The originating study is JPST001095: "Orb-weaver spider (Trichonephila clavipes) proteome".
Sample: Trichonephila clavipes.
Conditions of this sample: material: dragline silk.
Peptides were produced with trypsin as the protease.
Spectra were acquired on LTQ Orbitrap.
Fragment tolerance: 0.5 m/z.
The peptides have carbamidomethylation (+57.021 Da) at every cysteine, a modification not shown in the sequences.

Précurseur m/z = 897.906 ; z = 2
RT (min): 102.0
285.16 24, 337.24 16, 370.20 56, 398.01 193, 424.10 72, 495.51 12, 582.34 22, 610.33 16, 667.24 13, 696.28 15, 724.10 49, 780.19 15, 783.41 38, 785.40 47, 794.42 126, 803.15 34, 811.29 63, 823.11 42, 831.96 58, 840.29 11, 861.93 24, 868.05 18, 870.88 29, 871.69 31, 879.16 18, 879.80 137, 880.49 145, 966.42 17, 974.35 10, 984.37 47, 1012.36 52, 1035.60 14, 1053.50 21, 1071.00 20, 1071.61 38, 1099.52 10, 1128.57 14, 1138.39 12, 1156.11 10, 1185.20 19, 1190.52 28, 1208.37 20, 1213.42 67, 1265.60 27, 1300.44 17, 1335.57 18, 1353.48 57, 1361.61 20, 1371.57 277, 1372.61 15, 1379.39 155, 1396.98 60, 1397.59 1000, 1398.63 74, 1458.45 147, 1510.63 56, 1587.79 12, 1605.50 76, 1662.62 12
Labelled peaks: y4 424.10; y6 +GW 667.24; y7 +G 724.10; y8 +S 811.29; y11 +GGS 1012.36; y14 +GGS 1213.42; y16 +PS 1397.59; y17 +I 1510.63; b3 +AVN 285.16; b4 +I 398.01; b6 +PS 582.34; b9 +GGS 783.41; b12 +GGS 984.37; b13 +S 1071.61; b14 +G 1128.57; b16 +GW 1371.57; b17 +S 1458.45; b18 +F 1605.50; y8-NH3 794.42; y16-H2O 1379.39; b13-H2O 1053.50; b16-H2O 1353.48; a4 370.20; b11-NH3 or y9-H2O 880.49; b16 iso1 1372.61; y16 iso1 1398.63
Putative peptide: AVNIPSGGSGGSSGGWSFGN [confident]
Mods: none; Monoisotopic mass: 1793.7969 Da; Intensity explained: 77%; Bond coverage: 10 of 19; Protein's organism: Trichonephila clavipes; Precursor neutral mass: 1793.797 Da